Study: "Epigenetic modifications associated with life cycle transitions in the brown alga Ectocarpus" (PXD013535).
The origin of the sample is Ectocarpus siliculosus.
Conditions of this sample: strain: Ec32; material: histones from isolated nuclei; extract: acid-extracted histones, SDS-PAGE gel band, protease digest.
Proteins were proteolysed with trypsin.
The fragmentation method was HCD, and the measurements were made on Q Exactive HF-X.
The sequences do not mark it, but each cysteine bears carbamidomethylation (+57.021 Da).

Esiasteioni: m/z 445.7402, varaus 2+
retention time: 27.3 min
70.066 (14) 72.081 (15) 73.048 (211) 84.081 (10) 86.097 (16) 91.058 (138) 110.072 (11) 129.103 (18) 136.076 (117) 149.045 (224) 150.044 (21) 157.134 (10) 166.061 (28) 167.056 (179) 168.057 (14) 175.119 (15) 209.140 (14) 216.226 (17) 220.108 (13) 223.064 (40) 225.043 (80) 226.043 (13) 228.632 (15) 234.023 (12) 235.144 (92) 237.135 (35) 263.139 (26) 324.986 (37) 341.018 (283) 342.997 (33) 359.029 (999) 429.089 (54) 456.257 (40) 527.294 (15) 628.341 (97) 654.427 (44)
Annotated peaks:
  175.119 y1 +R
  456.257 y4 +PSP
  228.632 y4^2
  527.294 y5 +A
  628.341 y6 +T
  263.139 b2 +YV
  235.144 a2
  70.066 immonium P
  72.081 immonium V
  136.076 immonium Y
Best match: YVTAPSPR 0.90
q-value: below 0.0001
Protein's organism: Ectocarpus siliculosus
Order not fixed by the main ion series: Y1-V2, P5-P7